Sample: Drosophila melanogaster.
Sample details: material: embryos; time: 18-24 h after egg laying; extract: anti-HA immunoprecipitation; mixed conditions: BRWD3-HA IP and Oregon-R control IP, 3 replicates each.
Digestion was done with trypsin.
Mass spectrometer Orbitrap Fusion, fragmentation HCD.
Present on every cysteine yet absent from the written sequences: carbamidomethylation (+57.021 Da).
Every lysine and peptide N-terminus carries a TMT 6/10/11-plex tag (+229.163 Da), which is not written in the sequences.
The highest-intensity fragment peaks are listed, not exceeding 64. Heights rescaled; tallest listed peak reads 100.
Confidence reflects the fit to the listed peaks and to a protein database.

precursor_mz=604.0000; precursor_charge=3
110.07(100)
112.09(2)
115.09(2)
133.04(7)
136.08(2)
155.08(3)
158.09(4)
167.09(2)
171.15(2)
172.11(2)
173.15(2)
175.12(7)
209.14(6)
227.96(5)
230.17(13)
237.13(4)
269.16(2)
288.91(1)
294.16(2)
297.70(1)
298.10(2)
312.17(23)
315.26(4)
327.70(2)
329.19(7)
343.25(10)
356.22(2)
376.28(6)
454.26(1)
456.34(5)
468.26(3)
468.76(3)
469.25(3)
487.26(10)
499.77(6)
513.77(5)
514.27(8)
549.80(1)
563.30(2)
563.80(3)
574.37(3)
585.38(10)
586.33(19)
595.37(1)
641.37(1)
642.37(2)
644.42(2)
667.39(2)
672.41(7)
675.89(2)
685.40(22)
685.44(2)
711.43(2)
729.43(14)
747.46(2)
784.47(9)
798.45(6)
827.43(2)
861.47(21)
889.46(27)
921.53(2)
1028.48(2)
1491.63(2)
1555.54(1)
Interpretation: ILESGCHVVVGTPGR (prob. 99%)
Precursor error: +0.6 ppm
Bonds covered: 12 of 14
Measured neutral mass: 1808.978 Da
Stretches of unproven order: G11-T12, P13-G14
Fragment annotation: 110.07 -> imm H | 112.09 -> imm R-NH3 | 133.04 -> imm C(cam) | 155.08 -> internal PG | 158.09 -> y1-NH3 | 175.12 -> y1 | 209.14 -> internal HV-CO | 230.17 -> tag ion | 237.13 -> internal HV | 298.10 -> internal CH | 312.17 -> y3-NH3 | 315.26 -> a1 | 329.19 -> y3 | 343.25 -> b1 | 456.34 -> b2 | 469.25 -> y5-H2O | 487.26 -> y5 | 513.77 -> b7^2 | 563.30 -> b8^2 | 585.38 -> b3 | 586.33 -> y6 | 644.42 -> a4 | 667.39 -> y7-H2O | 672.41 -> b4 | 685.40 -> y7 | 711.43 -> b5-H2O | 729.43 -> b5 | 784.47 -> y8 | 861.47 -> a6 | 889.46 -> b6 | 921.53 -> y9